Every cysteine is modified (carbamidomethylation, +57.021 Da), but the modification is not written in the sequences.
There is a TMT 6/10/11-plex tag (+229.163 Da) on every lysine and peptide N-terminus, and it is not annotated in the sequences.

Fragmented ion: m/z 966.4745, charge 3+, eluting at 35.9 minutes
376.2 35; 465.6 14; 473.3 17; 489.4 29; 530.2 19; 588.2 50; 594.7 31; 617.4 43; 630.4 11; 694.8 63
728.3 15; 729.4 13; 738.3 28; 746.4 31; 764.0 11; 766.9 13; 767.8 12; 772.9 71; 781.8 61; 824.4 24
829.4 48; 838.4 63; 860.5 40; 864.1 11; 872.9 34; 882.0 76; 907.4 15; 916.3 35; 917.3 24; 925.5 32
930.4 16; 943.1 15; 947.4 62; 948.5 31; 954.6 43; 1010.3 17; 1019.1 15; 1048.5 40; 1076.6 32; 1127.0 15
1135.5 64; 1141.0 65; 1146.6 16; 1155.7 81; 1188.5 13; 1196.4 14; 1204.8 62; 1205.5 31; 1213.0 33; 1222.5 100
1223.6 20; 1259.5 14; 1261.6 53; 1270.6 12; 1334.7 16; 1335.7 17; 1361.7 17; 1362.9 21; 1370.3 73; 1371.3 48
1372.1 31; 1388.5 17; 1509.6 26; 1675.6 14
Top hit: NEDRGEEEAESSISSTSNEQLK
Match confidence: confident
PTMs: only the fixed ones
Chemical formula: C111[13C]8H195N31[15N]2O50
Monoisotopic mass: 2896.3940 Da
Intensity explained: 74%
Backbone bonds with an ion: 18 of 21
Source protein: Zinc finger MYND domain-containing protein 11 (ZMYND11, Q15326)
Organism: Homo sapiens
Measured neutral mass: 2896.402 Da
Annotated peaks: 376.2 is y1+; 489.4 is y2+; 617.4 is y3+; 746.4 is y4+; 860.5 is y5+; 947.4 is y6+; 1048.5 is y7+; 1135.5 is y8+; 1222.5 is y9+; 1335.7 is y10+; 1509.6 is y12+; 1155.7 is y19++; 1213.0 is y20++; 473.3 is b2+; 588.2 is b3+; 930.4 is b6+; 465.6 is b6++; 530.2 is b7++; 1188.5 is b8+; 594.7 is b8++; 1259.5 is b9+; 630.4 is b9++; 1388.5 is b10+; 694.8 is b10++; 738.3 is b11++; 781.8 is b12++; 1675.6 is b13+; 838.4 is b13++; 882.0 is b14++; 925.5 is b15++; 1076.6 is b18++; 1141.0 is b19++; 1261.6 is b21++; 728.3 is y4-H2O+; 1146.6 is y19-H2O++; 772.9 is b12-H2O++; 829.4 is b13-H2O++; 872.9 is b14-H2O++; 916.3 is b15-H2O++; 948.5 is y6+ isotope; 1223.6 is y9+ isotope

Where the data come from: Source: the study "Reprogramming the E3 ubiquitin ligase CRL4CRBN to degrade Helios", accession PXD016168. Species: Homo sapiens. Sample details: run type: fraction series; strain: Jurkat; material: cells; health: T-cell acute lymphoblastic leukemia cell line; time: 4 hours; tmt channels: vehicle (DMSO) x3, ALV1 1 µM, ALV2 1 µM; fraction: 1. Enzymatic digestion was performed using trypsin. These are CID spectra acquired on Orbitrap Fusion Lumos. The fragment scans are low resolution (about ±0.5 m/z).